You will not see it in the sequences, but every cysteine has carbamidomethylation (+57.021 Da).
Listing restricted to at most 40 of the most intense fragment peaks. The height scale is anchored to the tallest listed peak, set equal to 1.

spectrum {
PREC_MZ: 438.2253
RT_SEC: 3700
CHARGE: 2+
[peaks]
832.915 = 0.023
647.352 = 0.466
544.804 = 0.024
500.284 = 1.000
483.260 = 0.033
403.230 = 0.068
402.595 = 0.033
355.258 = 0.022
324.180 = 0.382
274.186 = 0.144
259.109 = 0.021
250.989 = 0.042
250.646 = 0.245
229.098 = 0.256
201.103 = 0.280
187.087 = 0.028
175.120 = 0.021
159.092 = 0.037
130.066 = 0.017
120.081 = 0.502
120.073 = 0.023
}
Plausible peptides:
1. [Acetyl]-WFPEVR: high, 99%
Elemental formula: C43H58N10O10 | Calculated monoisotopic mass: 874.4337 Da | Intensity explained: 94% | From protein: Ras-related C3 botulinum toxin substrate 2 (RAC2, P15153) | Position in protein: 97-102 | Organism: Homo sapiens | Residues the ladder does not order: none
Fragment assignments: F immonium (120.08), W immonium (159.09), y1 (175.12), a1 (201.10), b1 (229.10), y4^2+ (250.65), y2 (274.19), y5^2+ (324.18), y3 (403.23), y4-NH3 (483.26), y4 (500.28), y5 (647.35)

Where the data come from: The sample was sourced from Homo sapiens. Proteins were proteolysed with trypsin. Fragmented by HCD.